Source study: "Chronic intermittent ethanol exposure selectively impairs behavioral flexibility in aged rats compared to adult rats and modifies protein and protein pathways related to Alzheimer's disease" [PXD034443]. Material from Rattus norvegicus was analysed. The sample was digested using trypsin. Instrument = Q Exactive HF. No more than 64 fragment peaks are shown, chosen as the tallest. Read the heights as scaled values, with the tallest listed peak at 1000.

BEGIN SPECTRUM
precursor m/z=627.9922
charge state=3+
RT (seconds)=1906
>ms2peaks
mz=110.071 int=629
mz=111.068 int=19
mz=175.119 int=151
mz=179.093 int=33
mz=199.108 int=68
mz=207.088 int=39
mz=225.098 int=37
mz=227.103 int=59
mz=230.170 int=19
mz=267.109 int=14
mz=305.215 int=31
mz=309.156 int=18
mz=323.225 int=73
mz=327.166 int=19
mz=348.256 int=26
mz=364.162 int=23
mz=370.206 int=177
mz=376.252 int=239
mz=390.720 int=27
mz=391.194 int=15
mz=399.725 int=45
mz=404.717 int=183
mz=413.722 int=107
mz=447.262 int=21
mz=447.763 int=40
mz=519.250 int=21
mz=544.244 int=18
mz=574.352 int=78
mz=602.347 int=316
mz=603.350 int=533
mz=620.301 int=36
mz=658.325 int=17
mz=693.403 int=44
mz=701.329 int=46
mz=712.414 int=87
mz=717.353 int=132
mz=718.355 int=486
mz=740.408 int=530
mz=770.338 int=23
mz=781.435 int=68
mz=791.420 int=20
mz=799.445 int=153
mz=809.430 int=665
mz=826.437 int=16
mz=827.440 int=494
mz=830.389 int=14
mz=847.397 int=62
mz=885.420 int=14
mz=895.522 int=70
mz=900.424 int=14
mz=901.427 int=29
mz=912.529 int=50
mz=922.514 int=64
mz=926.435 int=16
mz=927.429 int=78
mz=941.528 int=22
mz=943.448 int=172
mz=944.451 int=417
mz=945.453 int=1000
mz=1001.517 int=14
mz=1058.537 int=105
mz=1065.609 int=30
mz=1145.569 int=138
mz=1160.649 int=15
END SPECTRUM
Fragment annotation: {"175.119": "y1+", "391.194": "y3+", "519.250": "y4+", "620.301": "y5+", "717.353": "y6+", "943.448": "y8+", "376.252": "b1+", "602.347": "b3+", "370.206": "b4++", "826.437": "b5+", "413.722": "b5++", "404.717": "b5-H2O++", "348.256": "a1+", "574.352": "a3+", "309.156": "internal PTQ-H2O", "327.166": "internal PTQ", "364.162": "internal PEH", "110.071": "immonium H", "305.215": "cleaved tag"}
Putative peptide: [TMTpro]-APEHSIPEPTQTDR [confident, 99%]
Calculated mass: 1880.9553 Da
Mass error: -0.3 ppm
Cleavages seen: 10 of 13
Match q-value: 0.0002
Observed mass: 1880.955 Da